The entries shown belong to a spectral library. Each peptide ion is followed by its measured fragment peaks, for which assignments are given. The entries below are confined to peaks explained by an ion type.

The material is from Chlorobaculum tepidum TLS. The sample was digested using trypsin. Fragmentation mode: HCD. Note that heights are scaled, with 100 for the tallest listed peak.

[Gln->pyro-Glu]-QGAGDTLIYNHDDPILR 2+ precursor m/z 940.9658
{498.34, 100.0} y4
{513.19, 50.9} b6
{495.18, 36.8} b6-H2O
{1142.56, 36.7} y9
{979.50, 17.9} y8
{412.15, 16.0} b5
{1255.65, 14.5} y10
{608.27, 14.4} b7-H2O
{613.37, 12.5} y5
{865.45, 11.1} y7
{297.12, 10.1} b4
{481.31, 8.7} y4-NH3
{626.28, 7.3} b7
{728.39, 6.7} y6
{187.14, 5.7} int. TL-CO
{1384.58, 5.6} b13 isotope
{256.09, 5.5} int. GDT-H2O
{368.12, 5.4} int. HDD
{240.10, 4.7} b3
{269.12, 4.6} a4
{288.20, 4.5} y2
{1383.59, 4.4} b13
{1368.73, 4.0} y11
{482.16, 4.0} int. NHDD
{215.14, 3.6} int. TL
{274.10, 3.5} int. GDT
{211.14, 3.5} int. PI
{244.09, 3.4} int. AGD
{186.09, 3.4} int. GAG
{253.09, 3.3} int. HD
{212.10, 2.9} a3
Confidence: 90%

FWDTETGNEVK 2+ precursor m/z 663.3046
{992.45, 100.0} y9
{306.16, 69.1} a2
{877.43, 35.0} y8
{647.34, 31.2} y6
{334.16, 29.5} b2
{776.38, 18.8} y7
{974.44, 14.5} y9-H2O
{546.29, 14.3} y5
{1178.53, 13.7} y10
{975.43, 10.7} y9-NH3
{246.18, 10.0} y2
{402.16, 9.6} int. ETGN
{302.11, 9.3} int. WD
{449.18, 8.9} b3
{301.11, 7.4} int. GNE
{758.37, 6.8} y7-H2O
{357.21, 6.0} y3-H2O
{375.22, 6.0} y3
{217.08, 5.0} int. DT
{213.09, 4.8} int. TE-H2O
{400.18, 4.4} int. GNEV
{489.27, 4.2} y4
{244.09, 4.1} int. NE
{630.31, 3.9} y6-NH3
{328.11, 3.9} int. DTE-H2O
{346.12, 3.8} int. DTE
{231.10, 3.6} int. TE
{273.12, 3.2} int. TGN
{859.41, 2.8} y8-H2O
Confidence: 99%

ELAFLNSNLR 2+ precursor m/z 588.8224
{716.40, 100.0} y6
{215.14, 89.8} a2
{603.32, 88.3} y5
{934.51, 85.7} y8
{863.47, 75.7} y7
{243.13, 36.2} b2
{489.28, 18.3} y4
{314.17, 15.2} b3
{296.16, 15.0} b3-H2O
{191.12, 13.7} int. AF-CO
{233.16, 11.0} int. FL-CO
{225.12, 10.9} b2-H2O
{219.11, 10.3} int. AF
{586.30, 9.8} y5-NH3
{699.38, 8.7} y6-NH3
{443.23, 7.5} b4-H2O
{288.20, 5.6} y2
{185.13, 5.1} int. LA
{402.25, 5.1} y3
{385.22, 4.2} y3-NH3
{846.45, 3.9} y7-NH3
{261.16, 3.8} int. FL
{917.49, 3.3} y8-NH3
{429.21, 3.1} int. LNSN
{585.31, 3.1} y5-H2O
{228.13, 2.7} int. LN
{332.20, 2.7} int. LAF
Confidence: 99%

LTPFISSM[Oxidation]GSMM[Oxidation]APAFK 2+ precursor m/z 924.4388
{462.27, 100.0} y4
{1212.54, 52.6} y12-CH4SO
{294.18, 35.5} y2
{358.21, 24.6} int. PFI
{533.31, 22.9} y5
{1276.53, 21.3} y12
{1325.62, 19.8} y13-CH4SO
{1125.51, 18.1} y11-CH4SO
{955.44, 15.0} y9
{891.44, 14.9} y9-CH4SO
{346.18, 12.4} int. TPF
{187.14, 12.3} a2
{1038.47, 12.1} y10-CH4SO
{365.22, 10.4} y3
{459.26, 9.3} b4
{811.39, 9.0} y7
{316.17, 8.5} int. PAF
{445.24, 8.4} y4-NH3
{215.14, 8.2} b2
{1389.62, 8.0} y13
{1189.51, 7.1} y11
{1472.70, 7.0} y14-CH4SO
{1258.52, 6.7} y12-H2O
{431.27, 6.3} a4
{444.26, 5.4} y4-H2O
{641.36, 5.1} b6-H2O
{680.34, 5.1} y6
{276.17, 4.8} y2-H2O
Confidence: 85%
Competing matches: LTPFISSM[Oxidation]GSM[Oxidation]MAPAFK - 10%

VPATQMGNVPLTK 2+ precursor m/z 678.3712
{458.30, 100.0} y4
{248.16, 42.3} y2
{859.47, 34.4} y8
{799.38, 32.6} b8
{1088.58, 32.3} y10
{728.43, 29.1} y7
{1159.61, 27.7} y11
{197.13, 22.9} b2
{628.84, 22.5} y12²⁺
{187.14, 19.7} int. LT-CO
{987.53, 16.4} y9
{398.20, 14.7} int. PATQ
{270.14, 13.5} int. PAT
{211.14, 13.2} int. PL
{898.45, 12.0} b9
{183.15, 11.7} int. PL-CO
{619.83, 11.6} y12-H2O²⁺
{268.17, 10.8} b3
{230.15, 10.8} y2-H2O
{312.19, 10.3} int. PLT
{440.29, 9.7} y4-H2O
{529.24, 8.9} int. PATQM
{351.20, 8.0} b4-H2O
{970.51, 7.9} y9-NH3
{671.41, 7.6} y6
{215.14, 7.1} int. LT
{303.11, 6.7} int. MGN
{230.11, 6.3} int. TQ
{557.37, 6.0} y5
{252.13, 5.3} int. PAT-H2O
{1256.66, 5.0} y12
{361.25, 4.8} y3
{782.35, 4.7} b8-NH3
{771.38, 4.7} a8
{544.79, 4.7} y10²⁺
Confidence: 99%